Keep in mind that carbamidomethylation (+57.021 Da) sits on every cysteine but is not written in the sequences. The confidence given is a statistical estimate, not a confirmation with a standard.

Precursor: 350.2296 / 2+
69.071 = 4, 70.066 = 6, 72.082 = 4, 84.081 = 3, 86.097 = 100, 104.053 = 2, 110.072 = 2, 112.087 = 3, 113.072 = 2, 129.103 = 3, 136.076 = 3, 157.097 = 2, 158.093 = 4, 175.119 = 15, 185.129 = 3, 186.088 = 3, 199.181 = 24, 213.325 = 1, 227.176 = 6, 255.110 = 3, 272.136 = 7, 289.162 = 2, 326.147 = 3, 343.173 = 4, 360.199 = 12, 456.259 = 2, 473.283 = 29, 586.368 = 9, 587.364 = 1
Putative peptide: IILAGGR - 0.99
Modifications: none; Precursor mass error: +1.1 ppm; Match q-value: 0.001; Measured neutral mass: 698.445 Da; Stretches of unproven order: none
Explained peaks: 175.12 y_1 | 289.16 y_3 | 360.20 y_4 | 473.28 y_5 | 586.37 y_6 | 227.18 b_2 | 158.09 y_1-NH3 | 272.14 y_3-NH3 | 343.17 y_4-NH3 | 456.26 y_5-NH3 | 199.18 a_2 | 185.13 LA internal | 186.09 AGG internal | 86.10 Imm-L/I | 112.09 Imm-R-NH3

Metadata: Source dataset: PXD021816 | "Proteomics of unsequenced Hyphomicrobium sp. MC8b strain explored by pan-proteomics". The material is from Hyphomicrobium sp. MC8b. The proteins were cleaved with trypsin. Instrument | Q Exactive HF.